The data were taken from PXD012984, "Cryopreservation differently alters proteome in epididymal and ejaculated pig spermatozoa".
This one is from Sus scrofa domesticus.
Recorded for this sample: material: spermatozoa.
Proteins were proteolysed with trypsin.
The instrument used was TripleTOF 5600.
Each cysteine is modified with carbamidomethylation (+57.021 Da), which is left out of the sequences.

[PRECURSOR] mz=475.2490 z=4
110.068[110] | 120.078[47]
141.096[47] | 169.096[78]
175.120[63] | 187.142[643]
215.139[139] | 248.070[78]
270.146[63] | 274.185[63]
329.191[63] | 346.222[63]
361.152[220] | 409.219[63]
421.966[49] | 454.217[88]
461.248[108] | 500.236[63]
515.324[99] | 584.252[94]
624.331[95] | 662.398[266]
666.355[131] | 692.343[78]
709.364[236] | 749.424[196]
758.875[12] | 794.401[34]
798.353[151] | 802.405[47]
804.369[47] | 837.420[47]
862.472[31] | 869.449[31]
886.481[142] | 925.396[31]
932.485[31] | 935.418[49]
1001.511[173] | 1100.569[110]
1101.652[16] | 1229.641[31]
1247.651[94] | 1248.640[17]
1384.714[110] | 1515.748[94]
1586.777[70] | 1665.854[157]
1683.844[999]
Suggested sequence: TLPAMHFVDHSFQIVR
Conf.: high
Competing matches: none in contention
Modified residues: none; Bond coverage: 13 of 15; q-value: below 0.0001; Taxon: Sus scrofa; Order not shown by the fragments: T1-L2, Q13-I14
Peak annotations: 1683.844 is y14; 187.142 is a2; 662.398 is y5; 749.424 is y6; 1001.511 is y8; 1665.854 is y14-H2O; 886.481 is y7; 215.139 is b2; 110.068 is imm H; 1100.569 is y9; 1384.714 is y11; 515.324 is y4; 624.331 is y10²⁺; 1247.651 is y10; 1515.748 is y12; 169.096 is PA internal; 692.343 is b12²⁺; 1586.777 is y13; 175.120 is y1; 274.185 is y2; 869.449 is y7-NH3; 1229.641 is y10-H2O